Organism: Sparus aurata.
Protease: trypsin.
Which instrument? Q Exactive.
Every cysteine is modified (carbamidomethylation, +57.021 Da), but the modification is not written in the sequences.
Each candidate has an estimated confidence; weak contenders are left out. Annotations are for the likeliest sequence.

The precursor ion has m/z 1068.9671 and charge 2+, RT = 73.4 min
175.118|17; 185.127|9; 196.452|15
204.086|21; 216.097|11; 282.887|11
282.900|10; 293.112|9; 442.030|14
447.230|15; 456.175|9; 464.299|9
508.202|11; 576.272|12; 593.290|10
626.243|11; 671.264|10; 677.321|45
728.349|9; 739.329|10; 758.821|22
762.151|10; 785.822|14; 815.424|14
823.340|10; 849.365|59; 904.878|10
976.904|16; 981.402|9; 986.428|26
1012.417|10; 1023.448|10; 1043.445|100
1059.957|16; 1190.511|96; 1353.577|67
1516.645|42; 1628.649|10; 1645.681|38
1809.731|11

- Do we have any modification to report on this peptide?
  The answer is no.

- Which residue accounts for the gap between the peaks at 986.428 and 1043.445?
  The residue matching the gap of 57.017 is glycine (G), residue mass 57.021.

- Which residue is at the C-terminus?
  Residue: arginine (R).

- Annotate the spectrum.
  175.12 y1, 447.23 y4, 576.27 y5, 677.32 y6, 849.37 y8, 986.43 y9, 1043.45 y10, 1190.51 y11, 1353.58 y12, 1516.65 y13, 758.82 y13(2+), 1645.68 y14, 823.34 y14(2+), 904.88 y15(2+), 976.90 y17(2+), 1012.42 y18(2+), 185.13 b2, 1628.65 y14-17, 1059.96 parent-18(2+), 216.10 QS internal, 293.11 YE internal, 456.18 YEY internal

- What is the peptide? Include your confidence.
    IAGSYEYYFGHGDTEQSGR: 0.99

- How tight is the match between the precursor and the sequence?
  The m/z should be 1068.9665 in theory, so the error is +0.6 ppm.

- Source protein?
  Glycogen debranching enzyme (AGL, A0A671UFB2), residues 95 to 113.

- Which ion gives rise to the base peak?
  m/z 1043.445, ion y10, the last 10 residues (GHGDTEQSGR), charge 1+.

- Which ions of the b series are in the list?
  b2.